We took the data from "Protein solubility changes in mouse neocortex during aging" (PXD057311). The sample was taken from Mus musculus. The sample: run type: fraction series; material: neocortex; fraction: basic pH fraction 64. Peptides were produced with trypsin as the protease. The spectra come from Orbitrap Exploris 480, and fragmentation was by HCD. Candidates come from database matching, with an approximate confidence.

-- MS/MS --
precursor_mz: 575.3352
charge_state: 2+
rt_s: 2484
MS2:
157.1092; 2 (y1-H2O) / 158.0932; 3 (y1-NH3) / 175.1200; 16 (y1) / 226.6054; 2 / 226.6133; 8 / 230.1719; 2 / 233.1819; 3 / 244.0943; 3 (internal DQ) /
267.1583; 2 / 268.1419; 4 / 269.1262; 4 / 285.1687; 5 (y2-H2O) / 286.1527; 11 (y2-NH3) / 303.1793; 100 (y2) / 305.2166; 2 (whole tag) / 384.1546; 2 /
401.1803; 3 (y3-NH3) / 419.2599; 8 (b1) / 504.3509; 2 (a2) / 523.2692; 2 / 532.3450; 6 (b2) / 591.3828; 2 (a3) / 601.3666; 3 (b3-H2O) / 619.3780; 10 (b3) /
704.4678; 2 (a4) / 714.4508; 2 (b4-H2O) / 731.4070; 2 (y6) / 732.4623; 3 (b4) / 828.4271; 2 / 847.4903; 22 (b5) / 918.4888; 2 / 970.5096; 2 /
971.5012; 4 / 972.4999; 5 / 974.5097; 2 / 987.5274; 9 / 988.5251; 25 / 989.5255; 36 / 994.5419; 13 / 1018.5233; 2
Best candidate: [TMTpro]-NLSLDQR - confident
Monoisotopic mass: 1148.6474 Da; Matched intensity: 61%; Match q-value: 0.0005; Protein: Splicing regulator ARVCF (Arvcf, P98203); Protein's organism: Mus musculus